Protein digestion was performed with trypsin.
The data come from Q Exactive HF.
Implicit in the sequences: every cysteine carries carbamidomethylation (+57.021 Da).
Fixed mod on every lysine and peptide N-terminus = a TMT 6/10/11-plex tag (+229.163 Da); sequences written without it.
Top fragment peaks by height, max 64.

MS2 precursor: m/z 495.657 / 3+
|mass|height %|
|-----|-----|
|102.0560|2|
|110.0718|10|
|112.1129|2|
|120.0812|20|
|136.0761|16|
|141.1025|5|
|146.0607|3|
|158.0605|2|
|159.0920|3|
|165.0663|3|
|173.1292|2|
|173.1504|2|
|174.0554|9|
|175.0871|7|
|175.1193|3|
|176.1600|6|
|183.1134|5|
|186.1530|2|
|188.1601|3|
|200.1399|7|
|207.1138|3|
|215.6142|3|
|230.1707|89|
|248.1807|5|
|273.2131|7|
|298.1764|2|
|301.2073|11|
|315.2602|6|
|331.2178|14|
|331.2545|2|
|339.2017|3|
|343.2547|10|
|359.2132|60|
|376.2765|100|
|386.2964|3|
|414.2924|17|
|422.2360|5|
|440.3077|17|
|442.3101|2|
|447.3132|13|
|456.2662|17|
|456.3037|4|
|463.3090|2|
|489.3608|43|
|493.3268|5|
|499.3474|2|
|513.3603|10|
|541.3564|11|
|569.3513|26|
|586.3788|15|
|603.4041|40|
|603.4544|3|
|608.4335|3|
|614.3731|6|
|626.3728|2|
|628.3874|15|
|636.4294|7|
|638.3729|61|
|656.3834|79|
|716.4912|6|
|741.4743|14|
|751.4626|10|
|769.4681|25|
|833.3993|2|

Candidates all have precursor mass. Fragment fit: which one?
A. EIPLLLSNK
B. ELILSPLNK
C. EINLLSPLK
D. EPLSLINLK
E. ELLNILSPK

Option D, EPLSLINLK.

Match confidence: 99%
Annotated peaks:
mz,ion
376.2765,y1
230.1707,whole tag
656.3834,b4
638.3729,b4-18
359.2132,b1
489.3608,y2
603.4041,y3
569.3513,b3
769.4681,b5
456.2662,b2
628.3874,a4
586.3788,y3-17
741.4743,a5
331.2178,a1
541.3564,a3
751.4626,b5-18
716.4912,y4
102.0560,imm. E
298.1764,internal PLS